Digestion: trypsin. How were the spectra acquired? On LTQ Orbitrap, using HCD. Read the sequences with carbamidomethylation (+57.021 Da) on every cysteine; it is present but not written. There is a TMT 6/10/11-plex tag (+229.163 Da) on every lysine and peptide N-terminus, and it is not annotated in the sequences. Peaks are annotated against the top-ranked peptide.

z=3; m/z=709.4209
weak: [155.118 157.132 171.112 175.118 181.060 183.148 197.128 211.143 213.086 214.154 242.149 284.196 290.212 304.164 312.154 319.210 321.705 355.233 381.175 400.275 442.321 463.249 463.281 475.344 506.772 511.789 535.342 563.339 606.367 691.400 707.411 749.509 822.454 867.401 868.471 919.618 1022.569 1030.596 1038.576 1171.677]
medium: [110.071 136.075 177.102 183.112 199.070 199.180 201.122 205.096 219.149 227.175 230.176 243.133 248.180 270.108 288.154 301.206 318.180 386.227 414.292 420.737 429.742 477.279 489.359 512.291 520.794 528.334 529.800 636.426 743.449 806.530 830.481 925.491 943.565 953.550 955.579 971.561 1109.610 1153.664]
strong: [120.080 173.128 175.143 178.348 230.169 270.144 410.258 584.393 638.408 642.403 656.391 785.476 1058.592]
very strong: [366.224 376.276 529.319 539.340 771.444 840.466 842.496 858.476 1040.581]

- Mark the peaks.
  y2 = 539.340; b5 = 771.444; b8-18 = 1040.581; b3 = 529.319; y1 = 376.276; b6 = 858.476; y5 = 842.496; b6-18 = 840.466; b4 = 642.403; whole tag = 230.169; y3 = 638.408; SLS-18 internal = 270.144; imm F = 120.080; b8 = 1058.592; y4 = 785.476; SL-28 internal = 173.128; b7 = 971.561; SL internal = 201.122; y6 = 955.579; a5 = 743.449; b9-18 = 1153.664; b2 = 414.292; b7-18 = 953.550; SL-18 internal = 183.112; b1 = 301.206; a6 = 830.481; LGF internal = 318.180; GF internal = 205.096; LL internal = 227.175; imm Y = 136.075; SLS internal = 288.154; GF-28 internal = 177.102; LL-28 internal = 199.180; a7 = 943.565; LE internal = 243.133; LG internal = 171.112; LLG internal = 284.196; GFV internal = 304.164; b9 = 1171.677; a8 = 1030.596

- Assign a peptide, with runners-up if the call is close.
  ALDLESLSLLGFVYK
Confidence: almost certain, 99%
Could also be: nothing close
Looks chimeric with: AVQQPDGLAVLGIFLK/3 at m/z 709.77, with b2 = 400.275; y2 = 489.359; b3 = 528.334; y3 = 636.426; b4 = 656.391; y4 = 749.509; y5 = 806.530; b6 = 868.471; y6 = 919.618; b7 = 925.491; b8 = 1038.576; b9 = 1109.610